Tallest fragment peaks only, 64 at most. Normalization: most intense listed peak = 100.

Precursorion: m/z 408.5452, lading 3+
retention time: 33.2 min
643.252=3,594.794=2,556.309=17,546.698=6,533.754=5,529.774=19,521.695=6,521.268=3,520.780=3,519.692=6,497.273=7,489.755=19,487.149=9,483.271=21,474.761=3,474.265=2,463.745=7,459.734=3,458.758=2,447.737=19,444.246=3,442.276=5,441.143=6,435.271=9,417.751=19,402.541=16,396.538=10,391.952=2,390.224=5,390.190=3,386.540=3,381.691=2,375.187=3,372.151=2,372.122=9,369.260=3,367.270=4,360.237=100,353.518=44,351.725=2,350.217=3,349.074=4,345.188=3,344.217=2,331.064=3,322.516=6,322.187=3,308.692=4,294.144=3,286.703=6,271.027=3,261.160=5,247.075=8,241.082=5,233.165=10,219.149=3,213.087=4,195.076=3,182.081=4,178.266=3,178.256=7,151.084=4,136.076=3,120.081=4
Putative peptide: EEMDRKLRF
Match probability: 99%
Share of listed intensity explained: 46% | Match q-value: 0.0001 | Taxon: Homo sapiens | Neutral mass: 1222.614 Da
Peak annotations: imm F at 120.081, b2-H2O at 241.082, int. MD at 247.075, y2 at 322.187, y7³⁺ at 322.516, y5-NH3²⁺ at 351.725, y5²⁺ at 360.237, b3-H2O at 372.122, p-H2O³⁺ at 402.541, y6²⁺ at 417.751, y3 at 435.271, y7-H2O²⁺ at 474.265, y7-NH3²⁺ at 474.761, y7²⁺ at 483.271, b4-H2O at 487.149, b8²⁺ at 529.774, b5-H2O at 643.252

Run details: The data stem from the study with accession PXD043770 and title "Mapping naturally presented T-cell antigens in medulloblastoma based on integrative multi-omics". Sample from Homo sapiens. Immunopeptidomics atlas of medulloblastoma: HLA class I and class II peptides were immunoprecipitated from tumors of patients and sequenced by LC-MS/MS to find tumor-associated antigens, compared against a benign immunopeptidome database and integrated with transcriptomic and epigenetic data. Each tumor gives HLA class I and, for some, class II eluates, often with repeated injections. Sample conditions: material: brain tumor tissue; clinical group: medulloblastoma; extract: HLA class I immunoprecipitation (W6/32). No enzymatic digestion preceded the measurement of these peptides. Instrument: Orbitrap Fusion Lumos, CID.